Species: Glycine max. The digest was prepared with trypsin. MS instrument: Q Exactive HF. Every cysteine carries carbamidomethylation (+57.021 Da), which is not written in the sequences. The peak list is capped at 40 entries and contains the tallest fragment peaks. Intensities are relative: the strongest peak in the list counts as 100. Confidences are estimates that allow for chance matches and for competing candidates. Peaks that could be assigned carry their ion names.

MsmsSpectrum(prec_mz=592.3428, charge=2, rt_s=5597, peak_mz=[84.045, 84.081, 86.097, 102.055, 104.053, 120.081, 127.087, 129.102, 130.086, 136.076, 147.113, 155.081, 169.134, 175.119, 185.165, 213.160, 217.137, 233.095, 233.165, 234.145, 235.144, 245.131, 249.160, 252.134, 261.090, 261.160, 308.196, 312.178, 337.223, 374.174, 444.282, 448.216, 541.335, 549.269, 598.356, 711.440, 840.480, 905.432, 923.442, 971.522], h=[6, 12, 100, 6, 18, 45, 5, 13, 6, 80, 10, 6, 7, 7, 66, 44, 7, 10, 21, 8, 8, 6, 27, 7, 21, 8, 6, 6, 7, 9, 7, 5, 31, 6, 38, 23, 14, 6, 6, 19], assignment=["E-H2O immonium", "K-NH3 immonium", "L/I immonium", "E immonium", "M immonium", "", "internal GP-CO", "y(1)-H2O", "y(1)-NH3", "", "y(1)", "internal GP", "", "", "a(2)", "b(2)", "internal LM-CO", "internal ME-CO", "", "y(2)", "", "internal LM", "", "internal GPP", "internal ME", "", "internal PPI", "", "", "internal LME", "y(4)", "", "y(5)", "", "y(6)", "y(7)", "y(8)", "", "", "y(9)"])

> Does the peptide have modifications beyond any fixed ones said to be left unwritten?
No, none to report.

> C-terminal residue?
The residue is lysine (K).

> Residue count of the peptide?
Peptide length = 11 residues.

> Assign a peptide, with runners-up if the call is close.
VLMELGPPISK (very high)